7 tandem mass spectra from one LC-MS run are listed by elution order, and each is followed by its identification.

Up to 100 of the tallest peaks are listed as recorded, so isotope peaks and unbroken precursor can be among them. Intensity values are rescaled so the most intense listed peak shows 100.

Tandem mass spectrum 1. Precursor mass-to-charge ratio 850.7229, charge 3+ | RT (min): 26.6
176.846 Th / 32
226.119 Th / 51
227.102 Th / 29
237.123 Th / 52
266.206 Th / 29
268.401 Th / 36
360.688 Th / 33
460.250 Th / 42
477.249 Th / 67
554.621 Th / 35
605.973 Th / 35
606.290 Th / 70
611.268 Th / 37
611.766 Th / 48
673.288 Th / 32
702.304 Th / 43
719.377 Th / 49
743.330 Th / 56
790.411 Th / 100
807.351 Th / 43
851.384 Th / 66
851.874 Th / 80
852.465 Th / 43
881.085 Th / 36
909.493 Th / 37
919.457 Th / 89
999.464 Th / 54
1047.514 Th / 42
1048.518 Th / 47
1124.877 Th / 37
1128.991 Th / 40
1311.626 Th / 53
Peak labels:
y4: 477.249
y5: 606.290
y6: 719.377
y7: 790.411
y8: 919.457
y9: 1047.514
y11: 1311.626
b2-H2O: 226.119
b2-NH3: 227.102
b10-H2O^2+: 611.268
b10-NH3^2+: 611.766
b12-H2O^2+: 743.330
b13-H2O^2+: 807.351
y9 iso1: 1048.518
Call: DKYEDHHNVTYTQEAIEAC(cam)VK
Confidence: fairly high
Formula: C109H164N30O39S; Observed mass: 2549.147 Da

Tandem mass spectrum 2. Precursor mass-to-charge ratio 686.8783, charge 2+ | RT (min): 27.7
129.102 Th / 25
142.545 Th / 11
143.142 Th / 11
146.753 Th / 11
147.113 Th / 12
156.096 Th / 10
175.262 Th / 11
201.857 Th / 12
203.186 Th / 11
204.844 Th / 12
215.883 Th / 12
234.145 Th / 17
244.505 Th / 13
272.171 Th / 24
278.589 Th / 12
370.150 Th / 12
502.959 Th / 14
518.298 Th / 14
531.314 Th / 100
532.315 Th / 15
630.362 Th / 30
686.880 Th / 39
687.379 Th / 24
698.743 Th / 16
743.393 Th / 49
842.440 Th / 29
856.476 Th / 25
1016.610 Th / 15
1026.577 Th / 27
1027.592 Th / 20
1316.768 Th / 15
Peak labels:
y1: 147.113
y2: 234.145
y5: 531.314
y7: 743.393
y8: 856.476
y10: 1026.577
b6: 630.362
b8: 842.440
y1-H2O: 129.102
precursor^2+: 686.880
y5 iso1: 532.315
precursor^2+ iso1: 687.379
Call: M(ox)AKGLLPDPSLSK
Confidence: high
Formula: C60H105N15O19S; Observed mass: 1371.742 Da

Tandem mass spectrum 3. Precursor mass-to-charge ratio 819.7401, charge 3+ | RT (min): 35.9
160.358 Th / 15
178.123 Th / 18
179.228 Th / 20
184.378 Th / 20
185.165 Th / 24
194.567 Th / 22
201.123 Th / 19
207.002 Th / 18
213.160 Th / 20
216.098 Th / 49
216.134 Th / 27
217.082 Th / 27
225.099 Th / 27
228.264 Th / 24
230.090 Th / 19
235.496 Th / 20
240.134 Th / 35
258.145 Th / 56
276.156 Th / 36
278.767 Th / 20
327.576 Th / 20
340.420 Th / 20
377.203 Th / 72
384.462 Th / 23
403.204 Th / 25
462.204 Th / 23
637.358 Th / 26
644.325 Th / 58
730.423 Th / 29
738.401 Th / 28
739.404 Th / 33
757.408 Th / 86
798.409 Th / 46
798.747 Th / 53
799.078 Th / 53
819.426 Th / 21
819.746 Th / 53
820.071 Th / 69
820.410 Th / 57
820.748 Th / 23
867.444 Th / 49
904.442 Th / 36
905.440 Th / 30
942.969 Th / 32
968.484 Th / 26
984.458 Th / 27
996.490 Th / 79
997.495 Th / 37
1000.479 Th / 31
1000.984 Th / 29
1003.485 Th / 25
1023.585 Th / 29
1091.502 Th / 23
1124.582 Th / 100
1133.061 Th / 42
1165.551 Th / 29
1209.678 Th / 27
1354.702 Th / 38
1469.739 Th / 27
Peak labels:
y2: 276.156
y3: 377.203
y5: 637.358
y6: 738.401
y7: 867.444
y8: 996.490
y9: 1124.582
y16^2+: 942.969
y17^2+: 1000.479
b2: 216.134
b6: 644.325
b7: 757.408
b8: 904.442
b17^2+: 984.458
y2-H2O: 258.145
y17-CH4SO^2+: 968.484
b7-H2O: 739.404
precursor-CH4SO^3+: 798.409
int SE: 217.082
int AIM(ox)A: 403.204
precursor-CH4SO^3+ iso1: 798.747
precursor-CH4SO^3+ iso2: 799.078
b8 iso1: 905.440
y8 iso1: 997.495
y17^2+ iso1: 1000.984
Call: KSELDAIM(ox)AETQKEETFLTEK
Confidence: high
Formula: C105H173N25O40S; Observed mass: 2456.198 Da

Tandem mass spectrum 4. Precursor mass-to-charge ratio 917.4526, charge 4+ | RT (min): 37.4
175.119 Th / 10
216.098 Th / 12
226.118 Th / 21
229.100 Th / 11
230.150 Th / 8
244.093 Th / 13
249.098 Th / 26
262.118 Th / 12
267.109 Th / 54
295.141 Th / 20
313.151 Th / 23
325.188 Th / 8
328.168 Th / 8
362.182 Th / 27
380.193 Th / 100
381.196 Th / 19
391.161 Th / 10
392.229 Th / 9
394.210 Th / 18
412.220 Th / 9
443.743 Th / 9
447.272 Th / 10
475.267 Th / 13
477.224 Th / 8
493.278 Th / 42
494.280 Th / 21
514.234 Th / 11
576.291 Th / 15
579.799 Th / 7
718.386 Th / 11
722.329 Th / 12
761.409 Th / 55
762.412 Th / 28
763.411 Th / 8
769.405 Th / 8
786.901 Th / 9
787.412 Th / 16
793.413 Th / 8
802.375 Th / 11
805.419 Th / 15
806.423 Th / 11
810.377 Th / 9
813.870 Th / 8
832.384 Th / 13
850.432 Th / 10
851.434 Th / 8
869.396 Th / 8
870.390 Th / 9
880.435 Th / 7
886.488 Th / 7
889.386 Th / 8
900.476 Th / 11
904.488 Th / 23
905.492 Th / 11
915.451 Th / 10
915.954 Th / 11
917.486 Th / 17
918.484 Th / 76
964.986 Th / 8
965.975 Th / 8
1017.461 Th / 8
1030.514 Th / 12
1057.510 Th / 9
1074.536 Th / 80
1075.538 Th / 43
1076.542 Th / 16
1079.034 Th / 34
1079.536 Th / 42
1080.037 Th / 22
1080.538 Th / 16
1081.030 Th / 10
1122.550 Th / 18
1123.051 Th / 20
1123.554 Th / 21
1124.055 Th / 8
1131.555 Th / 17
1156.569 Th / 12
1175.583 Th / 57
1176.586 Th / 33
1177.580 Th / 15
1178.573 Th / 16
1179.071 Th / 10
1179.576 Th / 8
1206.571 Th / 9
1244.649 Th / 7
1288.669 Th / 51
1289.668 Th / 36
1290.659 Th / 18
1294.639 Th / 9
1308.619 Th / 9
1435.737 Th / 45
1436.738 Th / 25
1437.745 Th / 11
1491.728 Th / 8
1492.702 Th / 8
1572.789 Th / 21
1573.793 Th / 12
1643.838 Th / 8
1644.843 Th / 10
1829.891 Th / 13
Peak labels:
y1: 175.119
y4: 477.224
y5: 576.291
y7: 761.409
y10: 1074.536
y11: 1175.583
y12: 1288.669
y13: 1435.737
y14: 1572.789
y14^2+: 786.901
y15: 1643.838
y17: 1829.891
y17^2+: 915.451
y18^2+: 964.986
y19^2+: 1030.514
y20^2+: 1079.034
y21^2+: 1122.550
b2: 267.109
b3: 380.193
b4: 493.278
b6: 718.386
b7: 805.419
b8: 904.488
b11: 1294.639
y10-NH3: 1057.510
b2-H2O: 249.098
b3-H2O: 362.182
b4-H2O: 475.267
b7-H2O: 787.412
b7-H2O^2+: 394.210
b8-H2O^2+: 443.743
b13-H2O: 1491.728
b13-NH3: 1492.702
int QS: 216.098
int PQ: 226.118
int PM: 229.100
int NE: 244.093
int FN: 262.118
int PQS-H2O: 295.141
int PQS: 313.151
int PMV: 328.168
int FNE: 391.161
int PQSV: 412.220
int PMVAD: 514.234
b3 iso1: 381.196
b4 iso1: 494.280
y7 iso1: 762.412
y7 iso2: 763.411
b7 iso1: 806.423
b8 iso1: 905.492
y17^2+ iso1: 915.954
y10 iso1: 1075.538
y10 iso2: 1076.542
y20^2+ iso1: 1079.536
y20^2+ iso2: 1080.037
y20^2+ iso3: 1080.538
y21^2+ iso1: 1123.051
y21^2+ iso2: 1123.554
y21^2+ iso3: 1124.055
y11 iso1: 1176.586
y11 iso2: 1177.580
y11 iso3: 1178.573
y12 iso1: 1289.668
y13 iso1: 1436.738
y13 iso2: 1437.745
y14 iso1: 1573.793
y15 iso1: 1644.843
Call: EHIIPQSVFNEQSPMVADAHFITPTDGKVNGMR picked at isotope +1
Confidence: fairly high
Formula: C160H249N45O50S2; Observed mass: 3665.781 Da (M+1 peak)

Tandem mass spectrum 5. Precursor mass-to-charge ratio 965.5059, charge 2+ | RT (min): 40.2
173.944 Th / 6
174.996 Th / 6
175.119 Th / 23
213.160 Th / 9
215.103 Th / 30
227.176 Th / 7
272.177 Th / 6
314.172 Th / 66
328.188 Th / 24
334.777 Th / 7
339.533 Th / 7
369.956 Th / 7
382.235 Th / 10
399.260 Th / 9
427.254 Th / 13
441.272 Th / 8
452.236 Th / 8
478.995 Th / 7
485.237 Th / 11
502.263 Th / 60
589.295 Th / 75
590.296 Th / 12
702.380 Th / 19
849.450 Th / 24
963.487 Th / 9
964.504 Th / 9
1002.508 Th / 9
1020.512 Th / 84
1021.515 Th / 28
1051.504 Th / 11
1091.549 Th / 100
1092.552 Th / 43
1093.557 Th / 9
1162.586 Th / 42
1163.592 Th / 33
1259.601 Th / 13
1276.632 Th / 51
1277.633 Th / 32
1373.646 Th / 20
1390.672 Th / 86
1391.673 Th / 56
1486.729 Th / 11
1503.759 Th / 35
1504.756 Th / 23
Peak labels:
y1: 175.119
y4: 502.263
y5: 589.295
y6: 702.380
y7: 849.450
y8: 963.487
y9: 1020.512
y10: 1091.549
y11: 1162.586
y12: 1276.632
y13: 1390.672
y14: 1503.759
b2: 215.103
b3: 314.172
b4: 427.254
y4-NH3: 485.237
y9-H2O: 1002.508
y12-NH3: 1259.601
y13-NH3: 1373.646
y14-NH3: 1486.729
a4: 399.260
int VL: 213.160
int LL: 227.176
int DVL: 328.188
int DVLL: 441.272
y5 iso1: 590.296
y9 iso1: 1021.515
y10 iso1: 1092.552
y10 iso2: 1093.557
y11 iso1: 1163.592
y12 iso1: 1277.633
y13 iso1: 1391.673
y14 iso1: 1504.756
Call: VDVLLNNAAGNFISPTER
Confidence: high
Formula: C84H136N24O28; Observed mass: 1928.997 Da

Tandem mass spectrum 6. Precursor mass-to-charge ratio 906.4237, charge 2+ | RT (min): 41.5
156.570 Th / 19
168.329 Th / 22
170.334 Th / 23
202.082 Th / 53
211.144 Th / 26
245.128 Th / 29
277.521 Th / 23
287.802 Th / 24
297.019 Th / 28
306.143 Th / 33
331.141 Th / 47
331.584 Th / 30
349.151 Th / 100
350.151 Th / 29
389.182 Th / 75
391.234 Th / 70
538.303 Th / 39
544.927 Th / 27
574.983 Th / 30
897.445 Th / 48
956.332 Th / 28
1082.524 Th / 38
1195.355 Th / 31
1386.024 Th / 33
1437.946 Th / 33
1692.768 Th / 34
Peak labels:
y3: 391.234
y4: 538.303
y8: 897.445
y10: 1082.524
b2: 202.082
b3: 349.151
b3-H2O: 331.141
int FP: 245.128
int SFA: 306.143
b3 iso1: 350.151
Call: NSFAYFNAGTSNFPFK
Confidence: fairly high
Formula: C86H114N20O24; Observed mass: 1810.833 Da

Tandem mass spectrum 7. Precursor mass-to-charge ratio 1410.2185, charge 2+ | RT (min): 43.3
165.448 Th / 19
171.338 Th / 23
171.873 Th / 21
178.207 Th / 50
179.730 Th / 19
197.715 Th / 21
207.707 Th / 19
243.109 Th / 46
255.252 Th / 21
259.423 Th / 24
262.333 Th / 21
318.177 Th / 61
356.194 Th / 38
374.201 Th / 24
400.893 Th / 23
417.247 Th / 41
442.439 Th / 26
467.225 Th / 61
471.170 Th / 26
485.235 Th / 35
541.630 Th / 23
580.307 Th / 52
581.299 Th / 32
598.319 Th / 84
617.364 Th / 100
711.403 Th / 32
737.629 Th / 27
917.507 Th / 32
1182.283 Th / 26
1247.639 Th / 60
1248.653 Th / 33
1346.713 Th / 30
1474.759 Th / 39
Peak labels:
y3: 318.177
y4: 417.247
y6: 617.364
y9: 917.507
y12: 1247.639
y13: 1346.713
y14: 1474.759
b4: 485.235
b5: 598.319
b6: 711.403
b4-H2O: 467.225
b5-H2O: 580.307
b5-NH3: 581.299
int NQ: 243.109
int LNQ: 356.194
y12 iso1: 1248.653
Call: ELNQLIIDM(ox)STAQVGC(cam)ISNVSIVGNK
Confidence: fairly high
Formula: C118H203N33O42S2; Observed mass: 2818.422 Da

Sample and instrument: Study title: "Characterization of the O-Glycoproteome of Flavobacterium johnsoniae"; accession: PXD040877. The sample was prepared from Flavobacterium johnsoniae UW101. Conditions of this sample: strain: UW101; extract: SDS-PAGE gel bands, trypsin digest. Peptides were produced with trypsin as the protease. MS used: Orbitrap Fusion Lumos.